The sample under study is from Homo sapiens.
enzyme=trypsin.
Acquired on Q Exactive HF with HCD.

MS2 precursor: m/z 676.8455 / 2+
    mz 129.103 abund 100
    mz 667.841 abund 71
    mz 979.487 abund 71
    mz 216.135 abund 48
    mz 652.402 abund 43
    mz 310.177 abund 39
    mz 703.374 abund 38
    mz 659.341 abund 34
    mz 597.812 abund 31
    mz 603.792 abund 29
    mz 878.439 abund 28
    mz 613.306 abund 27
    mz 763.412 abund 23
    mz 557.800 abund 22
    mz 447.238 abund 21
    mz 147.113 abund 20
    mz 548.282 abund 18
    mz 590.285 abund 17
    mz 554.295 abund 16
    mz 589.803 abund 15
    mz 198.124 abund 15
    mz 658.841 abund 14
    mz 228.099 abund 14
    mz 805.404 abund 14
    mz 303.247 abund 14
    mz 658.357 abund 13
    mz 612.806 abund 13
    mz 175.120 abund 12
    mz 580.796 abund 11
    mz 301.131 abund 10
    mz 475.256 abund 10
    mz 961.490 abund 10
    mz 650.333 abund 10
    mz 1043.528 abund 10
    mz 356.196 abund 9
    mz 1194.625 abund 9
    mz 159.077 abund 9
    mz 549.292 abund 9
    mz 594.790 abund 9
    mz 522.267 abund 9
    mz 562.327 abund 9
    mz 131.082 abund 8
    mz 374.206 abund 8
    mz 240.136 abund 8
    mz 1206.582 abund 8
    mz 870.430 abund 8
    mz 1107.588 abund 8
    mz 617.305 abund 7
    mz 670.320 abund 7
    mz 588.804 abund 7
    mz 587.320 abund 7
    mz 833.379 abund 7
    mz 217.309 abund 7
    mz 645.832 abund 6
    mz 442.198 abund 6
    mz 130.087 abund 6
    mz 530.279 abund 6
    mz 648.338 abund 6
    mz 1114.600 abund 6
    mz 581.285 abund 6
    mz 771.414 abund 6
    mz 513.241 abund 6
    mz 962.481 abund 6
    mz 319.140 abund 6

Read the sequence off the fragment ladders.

For the precursor at m/z 676.8455 in charge state 2+, the neutral mass is 1351.676 Da.

y series, C-terminal end first, starting from the mass of water plus a proton (19.018):
y1 147.113: +128.095 = K
y2 310.177: +163.064 = Y
y3 447.238: +137.061 = H
y4 548.282: +101.044 = T
y6 763.412: +215.130 = a gap that fits K + S (order open)
y7 878.439: +115.027 = D
y8 979.487: +101.048 = T
y9 1107.588: +128.101 = K
y10 1194.625: +87.037 = S
Subtract the last y ion from the whole peptide (MH+): 158.06 = a gap that fits A + S, or G + T (order open)

b series, reading in from the N-terminus, initial value a proton (1.007):
b2 159.077: +158.070 = a gap that fits A + S, or G + T (order open)
b4 374.206: +215.129 = a gap that fits K + S (order open)
b5 475.256: +101.050 = T
b6 590.285: +115.029 = D
b8 805.404: +215.119 = a gap that fits K + S (order open)
b10 1043.528: +238.124 = a gap that fits H + T (order open)
b11 1206.582: +163.054 = Y
(MH+ - H2O) less the final b ion: 128.09 = K

Together the steps give [158.070 Da]SKTD[215.119 Da]THYK, with each open stretch written as its mass.

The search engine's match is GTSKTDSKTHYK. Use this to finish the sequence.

GT weighs 158.069, for the gap of 158.070.
SK weighs 215.127, for the gap of 215.119.
Calculated mass 1351.673 Da; observed 1351.676 Da.

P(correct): 99%
Annotated peaks:
- 129.103: y1-18
- 130.087: y1-17
- 131.082: a2
- 147.113: y1
- 159.077: b2
- 198.124: internal SK-18
- 216.135: internal SK
- 228.099: b3-18
- 301.131: internal HY
- 310.177: y2
- 356.196: b4-18
- 374.206: b4
- 447.238: y3
- 475.256: b5
- 522.267: b10(2+)
- 530.279: y4-18
- 548.282: y4
- 554.295: y9(2+)
- 588.804: y10-18(2+)
- 590.285: b6
- 594.790: b11-18(2+)
- 597.812: y10(2+)
- 603.792: b11(2+)
- 648.338: y11(2+)
- 667.841: prec-18(2+)
- 763.412: y6
- 805.404: b8
- 878.439: y7
- 961.490: y8-18
- 979.487: y8
- 1043.528: b10
- 1107.588: y9
- 1194.625: y10
- 1206.582: b11